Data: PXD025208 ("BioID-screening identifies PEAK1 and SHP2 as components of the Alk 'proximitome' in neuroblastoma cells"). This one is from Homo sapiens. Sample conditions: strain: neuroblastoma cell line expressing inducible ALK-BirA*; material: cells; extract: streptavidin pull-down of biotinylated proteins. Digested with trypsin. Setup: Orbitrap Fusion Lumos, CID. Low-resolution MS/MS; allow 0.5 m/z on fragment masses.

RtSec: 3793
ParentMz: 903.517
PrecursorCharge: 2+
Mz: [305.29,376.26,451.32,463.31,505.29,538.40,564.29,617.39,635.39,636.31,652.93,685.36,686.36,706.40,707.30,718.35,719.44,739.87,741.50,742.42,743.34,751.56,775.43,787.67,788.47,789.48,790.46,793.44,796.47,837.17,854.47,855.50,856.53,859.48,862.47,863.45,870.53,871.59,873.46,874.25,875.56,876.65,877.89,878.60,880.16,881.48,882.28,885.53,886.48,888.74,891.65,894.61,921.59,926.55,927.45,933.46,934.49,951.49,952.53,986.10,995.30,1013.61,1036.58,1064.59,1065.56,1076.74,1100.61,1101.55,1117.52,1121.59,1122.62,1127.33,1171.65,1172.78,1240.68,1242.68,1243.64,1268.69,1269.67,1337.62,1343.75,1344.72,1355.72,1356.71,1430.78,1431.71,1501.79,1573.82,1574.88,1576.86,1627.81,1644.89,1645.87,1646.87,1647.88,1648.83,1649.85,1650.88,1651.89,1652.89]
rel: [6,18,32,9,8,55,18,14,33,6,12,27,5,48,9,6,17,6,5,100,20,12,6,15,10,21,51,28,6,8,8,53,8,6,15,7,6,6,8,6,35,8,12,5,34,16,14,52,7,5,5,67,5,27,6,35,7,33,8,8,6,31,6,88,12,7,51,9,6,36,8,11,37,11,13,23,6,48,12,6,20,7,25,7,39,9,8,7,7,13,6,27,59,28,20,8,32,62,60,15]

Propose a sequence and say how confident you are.
[TMTpro]-ASTAASSALGFSK[TMTpro]
Reliability: high, 99%

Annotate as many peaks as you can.
b1 at 376.26; y1 at 451.32; b2 at 463.31; y2 at 538.40; b3 at 564.29; b4-18 at 617.39; b4 at 635.39; b4 iso1 at 636.31; y3 at 685.36; y3 iso1 at 686.36; b5 at 706.40; b5 iso1 at 707.30; y4 at 742.42; y4 iso1 at 743.34; b6-18 at 775.43; b6 at 793.44; y5 at 855.50; y5 iso1 at 856.53; b7-18 at 862.47; parent-18(2+) at 894.61; y6 at 926.55; y6 iso1 at 927.45; b8-18 at 933.46; b8 at 951.49; b8 iso1 at 952.53; y7 at 1013.61; a9 at 1036.58; b9 at 1064.59; b9 iso1 at 1065.56; y8 at 1100.61; y8 iso1 at 1101.55; b10 at 1121.59; b10 iso1 at 1122.62; y9 at 1171.65; y9 iso1 at 1172.78; a11 at 1240.68; y10 at 1242.68; y10 iso1 at 1243.64; b11 at 1268.69; b11 iso1 at 1269.67; b12-18 at 1337.62; y11 at 1343.75; y11 iso1 at 1344.72; b12 at 1355.72; b12 iso1 at 1356.71; y12 at 1430.78; y12 iso1 at 1431.71

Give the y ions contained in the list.
y1, y2, y3, y4, y5, y6, y7, y8, y9, y10, y11 and y12.

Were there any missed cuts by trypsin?
There are none.

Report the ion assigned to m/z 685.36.
Assignment for m/z 685.36: y3, i.e. the last 3 residues (FSK), charge 1+.